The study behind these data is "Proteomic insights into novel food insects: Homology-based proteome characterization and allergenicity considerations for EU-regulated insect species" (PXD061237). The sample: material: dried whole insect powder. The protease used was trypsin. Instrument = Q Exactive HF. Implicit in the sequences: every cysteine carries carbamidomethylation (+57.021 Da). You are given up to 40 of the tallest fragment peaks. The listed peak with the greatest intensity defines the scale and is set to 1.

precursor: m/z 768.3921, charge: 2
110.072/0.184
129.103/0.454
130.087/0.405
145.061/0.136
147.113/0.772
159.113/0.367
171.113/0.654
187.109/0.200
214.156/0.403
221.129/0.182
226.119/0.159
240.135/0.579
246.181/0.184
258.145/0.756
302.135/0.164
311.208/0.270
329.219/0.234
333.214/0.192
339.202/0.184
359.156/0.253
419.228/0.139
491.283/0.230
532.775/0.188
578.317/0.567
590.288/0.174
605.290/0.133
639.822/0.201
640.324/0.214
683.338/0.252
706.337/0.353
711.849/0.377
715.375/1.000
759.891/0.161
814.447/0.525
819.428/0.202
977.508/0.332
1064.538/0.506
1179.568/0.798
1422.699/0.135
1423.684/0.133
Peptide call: IGSVDSYVHSSASVK (0.99)
Mods: none
Theoretical neutral mass: 1534.7627 Da
Matched intensity: 82%
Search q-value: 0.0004
Protein match: Vitellogenin A (VgA, A0A1L5LBJ0)
Location: 294-308
Precursor neutral mass: 1534.770 Da
Cleavage: one end was not made by the enzyme
Order not fixed by the main ion series: S11-A12
Explained peaks: 147.113 y1; 246.181 y2; 333.214 y3; 491.283 y5; 578.317 y6; 715.375 y7; 814.447 y8; 977.508 y9; 1064.538 y10; 532.775 y10(2+); 1179.568 y11; 590.288 y11(2+); 639.822 y12(2+); 683.338 y13(2+); 1422.699 y14; 711.849 y14(2+); 171.113 b2; 258.145 b3; 129.103 y1-18; 130.087 y1-17; 240.135 b3-18; 339.202 b4-18; 145.061 GS internal; 159.113 SV-28 internal; 187.109 SV internal; 302.135 SVD internal; 359.156 GSVD internal; 110.072 Imm-H; 640.324 y12(2+) M+1